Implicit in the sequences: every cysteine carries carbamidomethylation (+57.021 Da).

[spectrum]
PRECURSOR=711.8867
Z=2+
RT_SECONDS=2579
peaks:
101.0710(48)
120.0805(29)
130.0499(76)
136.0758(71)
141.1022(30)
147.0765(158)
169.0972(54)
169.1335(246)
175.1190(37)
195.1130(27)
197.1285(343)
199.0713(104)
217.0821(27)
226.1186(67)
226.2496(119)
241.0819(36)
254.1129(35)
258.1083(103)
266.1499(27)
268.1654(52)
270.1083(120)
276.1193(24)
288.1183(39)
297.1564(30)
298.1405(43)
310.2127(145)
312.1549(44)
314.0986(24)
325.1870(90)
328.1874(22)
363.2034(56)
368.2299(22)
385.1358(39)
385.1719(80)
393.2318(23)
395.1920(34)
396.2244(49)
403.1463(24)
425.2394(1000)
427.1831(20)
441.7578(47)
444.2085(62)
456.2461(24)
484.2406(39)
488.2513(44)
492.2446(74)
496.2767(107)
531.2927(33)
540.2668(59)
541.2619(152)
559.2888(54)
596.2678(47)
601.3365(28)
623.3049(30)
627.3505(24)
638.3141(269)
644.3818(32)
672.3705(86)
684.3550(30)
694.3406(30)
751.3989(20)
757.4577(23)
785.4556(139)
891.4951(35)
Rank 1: APQVYILPPPAEQ (secure)
Modified residues: none; Chemical formula: C67H103N15O19; Theoretical neutral mass: 1421.7555 Da; Explained intensity: 38%; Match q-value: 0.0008; Observed mass: 1421.759 Da
Ion assignments: 638.3141 is y(6), 147.0765 is y(1), 541.2619 is y(5), 785.4556 is b(7), 258.1083 is y(2)-18, 325.1870 is int PQV, 672.3705 is b(6), 130.0499 is y(1)-17, 492.2446 is int PPPAE, 136.0758 is imm(Y), 444.2085 is y(4), 363.2034 is int PPPA, 169.0972 is b(2), 559.2888 is b(5), 396.2244 is b(4), 101.0710 is imm(Q), 488.2513 is int PQVY, 298.1405 is int PAE, 395.1920 is int PPAE, 531.2927 is a(5), 297.1564 is b(3), 141.1022 is a(2), 601.3365 is int PQVYI, 266.1499 is int PPA, 276.1193 is y(2), 757.4577 is a(7), 368.2299 is a(4), 427.1831 is y(4)-17, 751.3989 is y(7)

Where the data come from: The sample under study is from Homo sapiens. Sample conditions: material: spinal cord. Enzyme: trypsin. Mass spectrometer: Orbitrap Exploris 480. Fragmentation method: HCD.